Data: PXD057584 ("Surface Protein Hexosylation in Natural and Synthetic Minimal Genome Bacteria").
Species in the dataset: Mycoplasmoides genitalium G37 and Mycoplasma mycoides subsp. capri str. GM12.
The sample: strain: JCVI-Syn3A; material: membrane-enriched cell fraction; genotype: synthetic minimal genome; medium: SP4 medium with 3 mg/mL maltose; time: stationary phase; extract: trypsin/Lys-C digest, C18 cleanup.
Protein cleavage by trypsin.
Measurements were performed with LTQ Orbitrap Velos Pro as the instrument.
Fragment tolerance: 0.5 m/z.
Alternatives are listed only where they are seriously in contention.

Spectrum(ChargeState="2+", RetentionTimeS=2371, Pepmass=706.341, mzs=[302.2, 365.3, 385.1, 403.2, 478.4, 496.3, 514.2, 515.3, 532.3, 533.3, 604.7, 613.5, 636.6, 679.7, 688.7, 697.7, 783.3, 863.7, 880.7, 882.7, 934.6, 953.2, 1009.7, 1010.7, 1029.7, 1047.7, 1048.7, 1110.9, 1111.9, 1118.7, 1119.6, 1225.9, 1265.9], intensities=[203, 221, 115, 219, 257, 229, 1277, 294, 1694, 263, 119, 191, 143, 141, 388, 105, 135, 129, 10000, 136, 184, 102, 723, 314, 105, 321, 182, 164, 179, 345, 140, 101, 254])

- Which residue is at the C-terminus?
  The residue is lysine (K).

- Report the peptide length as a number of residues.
  13 residues in total.

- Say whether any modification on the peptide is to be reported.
  No reportable modification.

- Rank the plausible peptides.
  ADDTEPFSALAFK
Assignment confidence: near certain

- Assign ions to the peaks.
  {"880.7": "y8", "532.3": "b5", "514.2": "b5-H2O", "1009.7": "y9", "1118.7": "b11", "1047.7": "b10", "1010.7": "y9 iso1", "515.3": "b5-H2O iso1", "533.3": "b5 iso1", "478.4": "y4", "1265.9": "b12", "365.3": "y3", "403.2": "b4", "302.2": "b3", "934.6": "b9", "1048.7": "b10 iso1", "1119.6": "b11 iso1"}

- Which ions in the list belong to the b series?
  b3, b4, b5, b9, b10, b11 and b12.

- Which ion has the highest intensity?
  What appears at m/z 880.7 is y8, namely the last 8 residues (PFSALAFK), charge 1+.